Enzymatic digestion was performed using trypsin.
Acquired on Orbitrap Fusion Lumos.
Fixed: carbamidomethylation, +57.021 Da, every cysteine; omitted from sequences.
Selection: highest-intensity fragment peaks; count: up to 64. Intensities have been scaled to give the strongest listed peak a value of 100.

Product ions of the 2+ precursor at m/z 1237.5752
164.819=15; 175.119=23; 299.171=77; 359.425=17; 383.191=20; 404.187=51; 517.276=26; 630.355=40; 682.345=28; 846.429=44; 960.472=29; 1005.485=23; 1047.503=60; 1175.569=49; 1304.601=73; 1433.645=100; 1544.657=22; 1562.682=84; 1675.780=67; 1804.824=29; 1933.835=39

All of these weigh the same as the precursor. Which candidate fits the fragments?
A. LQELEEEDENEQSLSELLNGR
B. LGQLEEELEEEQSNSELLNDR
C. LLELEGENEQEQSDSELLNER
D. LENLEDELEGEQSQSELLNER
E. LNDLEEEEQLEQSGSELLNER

B
Number of matched b and y ions: 1 for A, 15 for B, 1 for C, 1 for D and 1 for E.

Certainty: 99%
Identified fragments: 175.12: y1 | 299.17: b3 | 404.19: y3 | 517.28: y4 | 630.36: y5 | 846.43: y7 | 960.47: y8 | 1047.50: y9 | 1175.57: y10 | 1304.60: y11 | 1433.65: y12 | 1544.66: y13-H2O | 1562.68: y13 | 1675.78: y14 | 1804.82: y15 | 1933.84: y16